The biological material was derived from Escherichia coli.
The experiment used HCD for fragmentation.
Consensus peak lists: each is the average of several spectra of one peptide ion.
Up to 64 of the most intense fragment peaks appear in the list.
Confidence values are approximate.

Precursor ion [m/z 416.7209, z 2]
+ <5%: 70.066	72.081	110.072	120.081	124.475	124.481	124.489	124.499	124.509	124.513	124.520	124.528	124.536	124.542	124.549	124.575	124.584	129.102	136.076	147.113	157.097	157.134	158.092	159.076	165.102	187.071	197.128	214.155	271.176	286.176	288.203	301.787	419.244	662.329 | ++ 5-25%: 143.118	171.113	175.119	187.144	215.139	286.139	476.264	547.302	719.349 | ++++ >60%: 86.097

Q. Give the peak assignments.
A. y1 +R at 175.12 | y2 +L at 288.20 | y3 +M at 419.24 | y4 +G at 476.26 | y5 +A at 547.30 | y6 +D at 662.33 | y7 +G at 719.35 | b2 +LG at 171.11 | b3 +D at 286.14 | y1-NH3 at 158.09 | y2-NH3 at 271.18 | a2 at 143.12 | internal DA-CO at 159.08 | internal DA at 187.07 | L/I immonium at 86.10

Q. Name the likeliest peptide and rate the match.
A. LGDAGMLR
Estimated probability: 0.99
Next best: none in contention

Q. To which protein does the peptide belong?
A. Ecotin (eco, P23827), residues 121 to 128.